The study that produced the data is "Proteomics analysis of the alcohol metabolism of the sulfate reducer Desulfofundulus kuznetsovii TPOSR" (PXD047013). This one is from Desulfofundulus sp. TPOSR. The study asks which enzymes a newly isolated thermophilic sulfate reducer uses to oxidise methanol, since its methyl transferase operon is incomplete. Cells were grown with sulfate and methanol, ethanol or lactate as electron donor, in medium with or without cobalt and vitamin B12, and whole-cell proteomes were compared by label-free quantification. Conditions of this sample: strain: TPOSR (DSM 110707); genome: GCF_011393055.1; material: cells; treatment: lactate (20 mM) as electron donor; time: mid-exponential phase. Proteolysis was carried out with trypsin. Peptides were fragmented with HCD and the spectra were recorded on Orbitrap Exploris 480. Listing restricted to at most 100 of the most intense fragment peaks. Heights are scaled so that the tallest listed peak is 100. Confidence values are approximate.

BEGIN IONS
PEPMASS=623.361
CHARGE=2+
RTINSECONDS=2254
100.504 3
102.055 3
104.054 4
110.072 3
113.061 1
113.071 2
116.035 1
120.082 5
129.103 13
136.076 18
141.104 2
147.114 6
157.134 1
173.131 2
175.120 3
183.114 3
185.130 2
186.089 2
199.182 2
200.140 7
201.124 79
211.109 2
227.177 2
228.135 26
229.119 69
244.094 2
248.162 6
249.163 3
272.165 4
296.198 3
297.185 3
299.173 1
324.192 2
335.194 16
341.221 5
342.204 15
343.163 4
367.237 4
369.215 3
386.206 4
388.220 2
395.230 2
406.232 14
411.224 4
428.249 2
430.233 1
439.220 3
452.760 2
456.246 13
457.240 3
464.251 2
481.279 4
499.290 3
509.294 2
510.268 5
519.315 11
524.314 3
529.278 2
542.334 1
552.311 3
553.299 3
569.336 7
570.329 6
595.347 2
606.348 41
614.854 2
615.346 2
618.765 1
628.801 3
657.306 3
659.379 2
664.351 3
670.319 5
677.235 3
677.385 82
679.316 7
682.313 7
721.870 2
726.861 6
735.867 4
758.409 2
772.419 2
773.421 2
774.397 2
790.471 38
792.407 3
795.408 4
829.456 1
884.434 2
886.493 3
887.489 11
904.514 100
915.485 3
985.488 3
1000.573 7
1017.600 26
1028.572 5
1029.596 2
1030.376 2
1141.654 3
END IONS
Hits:
1. DLINLASLASTK | 99%
PTMs: none; Molecular formula: C54H96N14O19; Theoretical neutral mass: 1244.6976 Da; Matched intensity: 75%; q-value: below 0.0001; Source protein: Diguanylate cyclase (GGDEF) domain-containing protein (SAMN02745219_02483, A0A1M6J154); Residues whose order the peaks leave open: D1-L2
Fragment ions:
147.114: y1
248.162: y2
335.194: y3
406.232: y4
519.315: y5
606.348: y6
677.385: y7
790.471: y8
904.514: y9
452.760: y9++
1017.600: y10
229.119: b2
342.204: b3
456.246: b4
569.336: b5
129.103: y1-H2O
388.220: y4-H2O
659.379: y7-H2O
887.489: y9-NH3
1000.573: y10-NH3
211.109: b2-H2O
324.192: b3-H2O
439.220: b4-NH3
201.124: a2
428.249: a4
157.134: int LA-CO
185.130: int LA
199.182: int LI-CO
200.140: int IN-CO
227.177: int LI
228.135: int IN
299.173: int NLA
341.221: int LIN
386.206: int NLAS